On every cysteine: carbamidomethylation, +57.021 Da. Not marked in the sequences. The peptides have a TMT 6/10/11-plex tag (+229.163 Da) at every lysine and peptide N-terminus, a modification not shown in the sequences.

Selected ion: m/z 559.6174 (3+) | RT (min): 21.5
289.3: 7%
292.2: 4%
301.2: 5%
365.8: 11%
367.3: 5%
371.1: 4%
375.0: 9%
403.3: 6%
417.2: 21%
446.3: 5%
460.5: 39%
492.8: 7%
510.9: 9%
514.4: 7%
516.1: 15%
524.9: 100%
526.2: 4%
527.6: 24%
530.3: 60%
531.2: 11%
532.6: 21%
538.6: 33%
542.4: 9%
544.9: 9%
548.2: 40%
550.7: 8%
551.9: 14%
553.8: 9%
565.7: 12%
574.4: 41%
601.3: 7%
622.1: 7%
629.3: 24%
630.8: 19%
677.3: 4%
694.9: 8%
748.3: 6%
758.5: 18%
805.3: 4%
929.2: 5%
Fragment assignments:
m/z 524.9: b7²⁺
m/z 530.3: y4
m/z 574.4: b8²⁺
m/z 460.5: b6²⁺
m/z 538.6: y9²⁺
m/z 629.3: y5
m/z 417.2: y3
m/z 630.8: b9²⁺
m/z 758.5: y6
m/z 531.2: y4 iso1
m/z 553.8: prec-H2O³⁺
m/z 375.0: b4²⁺
m/z 694.9: b10²⁺
m/z 514.4: b2
m/z 601.3: b3
m/z 289.3: y2
m/z 748.3: b4
m/z 403.3: b5²⁺
m/z 367.3: b1
m/z 301.2: b3²⁺
m/z 805.3: b5
Proposed sequence: HFSM(ox)GNEVLQNR (secure, 99%)
PTMs: oxidation on M4; Formula: C68[13C]4H114N21[15N]O22S; Intensity explained: 67%; Backbone bonds with an ion: 10 of 11; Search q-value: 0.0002; Taxon: Homo sapiens; Measured neutral mass: 1675.830 Da; Residues whose order the peaks leave open: N11-R12

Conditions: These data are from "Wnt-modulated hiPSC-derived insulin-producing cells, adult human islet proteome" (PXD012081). Sample organism: Homo sapiens. Sample details: run type: fraction series; material: hiPSC-derived pancreatic endocrine cells and adult pancreatic islets (mixed in TMT pool); extract: basic pH reversed-phase peptide fraction. The protease here was trypsin. Instrument and fragmentation method: Orbitrap Fusion, CID. Expect fragment mass errors of up to 0.5 m/z.